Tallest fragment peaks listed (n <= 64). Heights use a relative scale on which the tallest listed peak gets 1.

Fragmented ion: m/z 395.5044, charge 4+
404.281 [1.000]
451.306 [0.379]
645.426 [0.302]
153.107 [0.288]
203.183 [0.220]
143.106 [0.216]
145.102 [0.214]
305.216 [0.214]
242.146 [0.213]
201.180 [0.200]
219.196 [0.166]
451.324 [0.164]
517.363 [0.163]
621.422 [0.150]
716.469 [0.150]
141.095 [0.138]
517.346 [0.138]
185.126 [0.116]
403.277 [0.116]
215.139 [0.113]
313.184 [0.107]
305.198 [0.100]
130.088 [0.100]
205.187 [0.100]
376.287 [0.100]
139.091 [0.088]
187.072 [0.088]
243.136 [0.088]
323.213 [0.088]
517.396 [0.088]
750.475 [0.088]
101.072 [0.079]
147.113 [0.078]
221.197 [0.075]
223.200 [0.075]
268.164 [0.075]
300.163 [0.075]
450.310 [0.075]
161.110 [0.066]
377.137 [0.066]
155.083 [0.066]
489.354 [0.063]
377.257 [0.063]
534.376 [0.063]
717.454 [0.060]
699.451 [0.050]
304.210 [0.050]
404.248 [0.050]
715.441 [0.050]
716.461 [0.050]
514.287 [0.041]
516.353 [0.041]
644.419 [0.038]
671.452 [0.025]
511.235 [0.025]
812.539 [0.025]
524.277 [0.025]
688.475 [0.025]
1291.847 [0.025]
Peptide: (itraq8)-VLQALEGLK(itraq8)
Probability: 0.99
Intensity explained: 29%; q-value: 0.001; Precursor neutral mass: 1577.988 Da; Order not shown by the fragments: G7-L8
Fragment ions: 451.324 = y1, 621.422 = y3, 750.475 = y4, 404.281 = b1, 517.363 = b2, 645.426 = b3, 716.461 = b4, 376.287 = a1, 101.072 = Q immonium

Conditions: Organism(s): Felis catus. Proteins were digested with trypsin. Mass spectrometer: TripleTOF 5600.